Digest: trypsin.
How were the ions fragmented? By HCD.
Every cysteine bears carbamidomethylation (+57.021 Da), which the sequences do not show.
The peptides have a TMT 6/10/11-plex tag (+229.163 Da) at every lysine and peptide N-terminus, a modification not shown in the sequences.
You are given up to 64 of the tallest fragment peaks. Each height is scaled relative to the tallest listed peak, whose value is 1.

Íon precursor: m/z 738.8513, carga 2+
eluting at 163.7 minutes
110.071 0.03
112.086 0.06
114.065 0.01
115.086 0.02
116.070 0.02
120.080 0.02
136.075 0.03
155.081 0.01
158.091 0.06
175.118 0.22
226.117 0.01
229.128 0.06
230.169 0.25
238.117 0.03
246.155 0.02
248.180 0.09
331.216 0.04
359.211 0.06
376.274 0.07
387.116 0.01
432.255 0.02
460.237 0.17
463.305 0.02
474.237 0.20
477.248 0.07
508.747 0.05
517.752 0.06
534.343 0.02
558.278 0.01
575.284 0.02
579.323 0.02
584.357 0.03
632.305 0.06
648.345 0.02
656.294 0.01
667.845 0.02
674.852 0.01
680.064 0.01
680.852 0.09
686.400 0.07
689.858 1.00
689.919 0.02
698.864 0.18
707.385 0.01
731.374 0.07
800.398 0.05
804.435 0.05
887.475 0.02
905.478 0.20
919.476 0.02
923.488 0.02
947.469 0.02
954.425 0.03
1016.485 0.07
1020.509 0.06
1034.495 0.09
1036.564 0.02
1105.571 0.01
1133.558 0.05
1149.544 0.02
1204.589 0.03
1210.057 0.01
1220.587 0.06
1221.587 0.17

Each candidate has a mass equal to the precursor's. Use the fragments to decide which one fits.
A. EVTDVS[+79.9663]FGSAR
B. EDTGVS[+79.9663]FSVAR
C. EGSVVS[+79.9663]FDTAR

B. For the b and y ions, the match counts are 3 for A, 9 for B and 3 for C.

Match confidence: almost certain, 99%
Peak labels:
112.086,immonium R-NH3
120.080,immonium F
158.091,y1-NH3+
175.118,y1+
229.128,y2-NH3+
230.169,tag ion
246.155,y2+
331.216,a1+
359.211,b1+
432.255,y4+
474.237,b2+
575.284,b3+
579.323,y5+
632.305,b4+
648.345,y6-H3PO4+
689.858,precursor-H3PO4++
731.374,b5+
800.398,b6-H3PO4+
804.435,y8-H3PO4+
905.478,y9-H3PO4+
947.469,b7-H3PO4+
1020.509,y10-H3PO4+
1034.495,b8-H3PO4+
1133.558,b9-H3PO4+
1204.589,b10-H3PO4+